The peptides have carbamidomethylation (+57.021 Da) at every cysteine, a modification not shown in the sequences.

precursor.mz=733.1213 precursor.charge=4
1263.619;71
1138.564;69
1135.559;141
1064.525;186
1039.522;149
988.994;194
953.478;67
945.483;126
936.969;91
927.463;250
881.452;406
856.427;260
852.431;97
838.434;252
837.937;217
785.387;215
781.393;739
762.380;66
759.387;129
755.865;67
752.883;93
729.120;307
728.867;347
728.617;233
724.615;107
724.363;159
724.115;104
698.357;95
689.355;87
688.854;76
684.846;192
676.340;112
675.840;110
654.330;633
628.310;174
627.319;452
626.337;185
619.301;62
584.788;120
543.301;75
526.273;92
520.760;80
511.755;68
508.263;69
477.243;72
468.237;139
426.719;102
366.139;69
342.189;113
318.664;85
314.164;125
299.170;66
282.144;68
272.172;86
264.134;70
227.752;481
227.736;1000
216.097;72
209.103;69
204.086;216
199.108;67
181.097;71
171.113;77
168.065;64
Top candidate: GRQPSQPTTSQSLGQLQAHAASAPGSNPR
Estimated confidence: 99%
Runners-up: none close
Modifications: none; Error: +0.4 ppm; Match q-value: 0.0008; Observed mass: 2928.456 Da
Assigned peaks: y2 = 272.172 | y6 = 627.319 | y6^2 = 314.164 | y7 = 698.357 | y8 = 785.387 | y9 = 856.427 | y10 = 927.463 | y11 = 1064.525 | y12 = 1135.559 | y13 = 1263.619 | y14^2 = 688.854 | y15^2 = 752.883 | y16^2 = 781.393 | y17^2 = 837.937 | y18^2 = 881.452 | y19^2 = 945.483 | y20^2 = 988.994 | y21^2 = 1039.522 | y23^2 = 1138.564 | y23^3 = 759.387 | b3 = 342.189 | b5 = 526.273 | b6 = 654.330 | b8 = 852.431 | b8^2 = 426.719 | b9 = 953.478 | b9^2 = 477.243 | b10^2 = 520.760 | b11^2 = 584.788 | b12^2 = 628.310 | b13^2 = 684.846 | y19-17^2 = 936.969 | b5-18 = 508.263 | b6-18^2 = 318.664 | b9-18^2 = 468.237 | b10-18^2 = 511.755 | b12-18^2 = 619.301 | b13-18^2 = 675.840 | a6 = 626.337 | prec-18^4 = 728.617 | prec-17^4 = 728.867 | int(LG) = 171.113 | int(PT-18) = 181.097 | int(PT) = 199.108 | int(AH) = 209.103 | int(SQ) = 216.097 | int(LGQ) = 299.170 | b13-18^2 isotope = 676.340 | y14^2 isotope = 689.355 | prec-17^4 isotope = 729.120 | y17^2 isotope = 838.434

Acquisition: Proteolysis: trypsin. Dissociation method: HCD.